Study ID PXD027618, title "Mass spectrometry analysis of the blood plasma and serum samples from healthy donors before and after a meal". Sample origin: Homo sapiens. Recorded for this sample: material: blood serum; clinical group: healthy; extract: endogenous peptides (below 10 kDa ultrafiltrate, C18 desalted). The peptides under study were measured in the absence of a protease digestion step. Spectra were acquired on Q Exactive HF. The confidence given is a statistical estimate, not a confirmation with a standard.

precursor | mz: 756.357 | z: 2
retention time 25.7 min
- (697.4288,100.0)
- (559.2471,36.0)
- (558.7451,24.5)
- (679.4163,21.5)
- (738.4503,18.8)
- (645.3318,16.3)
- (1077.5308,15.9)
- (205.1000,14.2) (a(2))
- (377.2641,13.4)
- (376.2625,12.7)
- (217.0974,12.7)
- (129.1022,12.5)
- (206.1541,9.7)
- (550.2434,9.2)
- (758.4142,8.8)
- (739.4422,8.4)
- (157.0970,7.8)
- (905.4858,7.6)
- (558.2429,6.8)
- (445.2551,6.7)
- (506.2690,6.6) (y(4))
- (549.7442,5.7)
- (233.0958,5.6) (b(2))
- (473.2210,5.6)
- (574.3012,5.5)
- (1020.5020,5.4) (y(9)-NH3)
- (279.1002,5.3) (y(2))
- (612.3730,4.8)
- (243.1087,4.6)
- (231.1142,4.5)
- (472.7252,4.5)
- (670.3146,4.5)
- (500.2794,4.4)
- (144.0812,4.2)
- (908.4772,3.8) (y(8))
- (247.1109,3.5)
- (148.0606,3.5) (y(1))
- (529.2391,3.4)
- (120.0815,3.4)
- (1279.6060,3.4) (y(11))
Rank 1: TMNQESTTIKVME (prob. 90%)
Modified residues: none; Molecular formula: C61H106N16O24S2; Intensity explained: 11%; Bonds covered: 5 of 12; Protein's organism: Homo sapiens; Residues whose order the peaks leave open: T1-M2, N3-E5, S6-I9, K10-V11